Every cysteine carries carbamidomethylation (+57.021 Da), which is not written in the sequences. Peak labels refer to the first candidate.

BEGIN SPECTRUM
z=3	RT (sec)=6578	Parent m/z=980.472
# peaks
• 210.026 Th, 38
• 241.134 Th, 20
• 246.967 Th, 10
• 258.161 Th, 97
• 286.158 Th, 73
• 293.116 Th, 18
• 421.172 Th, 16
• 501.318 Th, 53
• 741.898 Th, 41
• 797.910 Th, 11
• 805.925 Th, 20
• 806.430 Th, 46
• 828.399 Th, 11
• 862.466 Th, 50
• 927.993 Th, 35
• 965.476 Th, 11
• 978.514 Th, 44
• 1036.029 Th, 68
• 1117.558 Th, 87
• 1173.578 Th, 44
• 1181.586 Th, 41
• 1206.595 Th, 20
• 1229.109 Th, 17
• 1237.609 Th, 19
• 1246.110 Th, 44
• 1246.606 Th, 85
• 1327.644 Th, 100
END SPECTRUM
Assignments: 258.161 = a2, 286.158 = b2, 293.116 = internal YE, 421.172 = internal YEQ, 501.318 = y5, 741.898 = y15(2+), 805.925 = y16(2+), 862.466 = y17(2+), 927.993 = y18(2+), 978.514 = y19(2+), 1036.029 = y20(2+), 1117.558 = y21(2+), 1181.586 = y22(2+), 1237.609 = y23-NH3(2+), 1246.110 = y23(2+), 1246.606 = y23(2+) iso1, 1327.644 = y24(2+)
Match: WVYEQYDTMIQGNSLQRPGGDAGVVR (fairly high)
Chemical formula: C128H195N37O41S | Calculated mass: 2938.4032 Da | Matched intensity: 80% | Backbone bonds with an ion: 11 of 25

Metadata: enzyme=trypsin. Data were collected on Q Exactive.